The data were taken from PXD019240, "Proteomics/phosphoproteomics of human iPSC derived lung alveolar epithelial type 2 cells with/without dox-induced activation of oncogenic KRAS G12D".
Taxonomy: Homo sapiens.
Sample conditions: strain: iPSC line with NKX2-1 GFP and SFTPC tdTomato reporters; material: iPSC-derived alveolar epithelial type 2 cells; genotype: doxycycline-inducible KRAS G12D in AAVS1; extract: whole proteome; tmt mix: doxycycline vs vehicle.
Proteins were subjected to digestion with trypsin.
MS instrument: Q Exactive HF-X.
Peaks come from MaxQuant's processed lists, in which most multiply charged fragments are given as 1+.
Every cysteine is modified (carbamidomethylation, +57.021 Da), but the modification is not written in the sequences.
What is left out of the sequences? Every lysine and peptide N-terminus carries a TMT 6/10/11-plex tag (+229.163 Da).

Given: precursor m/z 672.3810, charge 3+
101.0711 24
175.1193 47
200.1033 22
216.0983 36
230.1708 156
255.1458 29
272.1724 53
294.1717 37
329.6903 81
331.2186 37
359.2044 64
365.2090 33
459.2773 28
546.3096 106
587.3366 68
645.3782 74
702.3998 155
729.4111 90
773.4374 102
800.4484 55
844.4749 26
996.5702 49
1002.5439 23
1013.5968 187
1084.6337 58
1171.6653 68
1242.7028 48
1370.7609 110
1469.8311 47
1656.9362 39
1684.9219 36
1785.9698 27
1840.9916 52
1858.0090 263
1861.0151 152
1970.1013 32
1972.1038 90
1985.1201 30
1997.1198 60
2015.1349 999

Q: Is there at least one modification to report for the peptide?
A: The answer is no.

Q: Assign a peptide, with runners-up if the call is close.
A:
#1 TSQVGAASAPAKESPR (near certain, 99%)

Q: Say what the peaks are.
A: prec (2015.1349); y7 (1013.5968); tag ion (230.1708); b5 (702.3998); y12 (1370.7609); b3 (546.3096); b6 (773.4374); b4 (645.3782); y9 (1171.6653); y3 (359.2044); y8 (1084.6337); y2 (272.1724); y7-NH3 (996.5702); y10 (1242.7028); y13 (1469.8311); y1 (175.1193); b13 (1656.9362); b1 (331.2186); y15 (1684.9219); y2-NH3 (255.1458); b7 (844.4749); Q immonium (101.0711); b9 (1002.5439); internal GAA (200.1033)

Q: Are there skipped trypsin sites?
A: 1, after K12.

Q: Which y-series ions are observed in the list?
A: y1, y2, y3, y7, y8, y9, y10, y12, y13 and y15.

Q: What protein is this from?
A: Treacle protein (TCOF1, Q13428), residues 368 to 383.

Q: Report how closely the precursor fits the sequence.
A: The calculated m/z comes out at 672.3810, for an error of -0.1 ppm.